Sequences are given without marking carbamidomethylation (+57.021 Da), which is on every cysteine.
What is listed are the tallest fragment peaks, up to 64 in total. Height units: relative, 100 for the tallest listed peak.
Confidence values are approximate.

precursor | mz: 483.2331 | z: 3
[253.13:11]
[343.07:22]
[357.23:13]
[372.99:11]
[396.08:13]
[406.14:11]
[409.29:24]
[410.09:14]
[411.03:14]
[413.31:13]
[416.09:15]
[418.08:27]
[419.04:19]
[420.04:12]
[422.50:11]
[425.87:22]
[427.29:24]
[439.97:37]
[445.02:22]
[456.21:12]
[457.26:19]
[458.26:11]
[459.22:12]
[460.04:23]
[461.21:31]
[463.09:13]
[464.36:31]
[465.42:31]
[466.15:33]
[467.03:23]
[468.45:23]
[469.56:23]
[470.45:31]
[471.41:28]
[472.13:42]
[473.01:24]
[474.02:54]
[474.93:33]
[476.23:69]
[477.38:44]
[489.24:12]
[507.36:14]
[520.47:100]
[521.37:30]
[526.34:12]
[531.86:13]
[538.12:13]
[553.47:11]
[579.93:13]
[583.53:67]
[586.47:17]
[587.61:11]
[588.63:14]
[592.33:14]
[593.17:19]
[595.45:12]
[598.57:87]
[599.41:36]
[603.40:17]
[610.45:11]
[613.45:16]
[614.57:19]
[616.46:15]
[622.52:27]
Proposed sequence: DHRPPCAQE[Methyl]APR - 0.65
Precursor neutral mass: 1446.677 Da
Peak assignments: b2 (253.13) | y3 or y6(2+) (343.07) | b3 (409.29) | y8(2+) (472.13) | y9(2+) (520.47) | b9(2+) (553.47) | y10(2+) (598.57) | b5 (603.40)

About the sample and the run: The sample was obtained from Homo sapiens. The digestion used trypsin. Setup: LTQ Orbitrap Elite, CID. Fragment masses are of low resolution, good to about 0.5 m/z.